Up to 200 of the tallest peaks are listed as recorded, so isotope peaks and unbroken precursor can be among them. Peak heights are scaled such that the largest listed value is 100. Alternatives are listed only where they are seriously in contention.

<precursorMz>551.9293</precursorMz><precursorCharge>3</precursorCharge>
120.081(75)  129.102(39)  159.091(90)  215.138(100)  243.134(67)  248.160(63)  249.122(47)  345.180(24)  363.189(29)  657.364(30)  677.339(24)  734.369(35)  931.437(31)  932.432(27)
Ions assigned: 248.160: y2 +TK, 363.189: y3 +D, 677.339: y6 +TNV, 734.369: y7 +G, 243.134: b2 +IE, 129.102: y1-H2O, 345.180: y3-H2O, 931.437: y9-H2O, 215.138: a2, 120.081: imm F, 159.091: imm W, 932.432: y9-H2O 13C
Best candidate: IEFEWNTGTNVDTK (prob. 0.90)
Modifications: none
Monoisotopic mass: 1652.7682 Da
Mass error: -1.3 ppm
Explained intensity: 89%
Cleavages seen: 5 of 13
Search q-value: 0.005
Protein match: Apolipoprotein B-100 (APOB, P04114)
Location: 1174-1187

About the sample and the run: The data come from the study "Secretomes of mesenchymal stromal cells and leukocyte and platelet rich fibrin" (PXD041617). The specimen is from Homo sapiens. The study compares the secreted proteome of human bone marrow mesenchymal stromal cells with that of leukocyte- and platelet-rich fibrin, an established growth-factor therapy, in the context of wound healing and regeneration. Conditioned media from three donors per group were analysed by label-free quantitative proteomics, with an additional pooled sample per group. Recorded for this sample: material: L-PRF conditioned medium; extract: conditioned medium, 3 kDa ultrafiltration. Proteins were digested with trypsin. Spectra from LTQ Orbitrap Elite, fragmentation method HCD.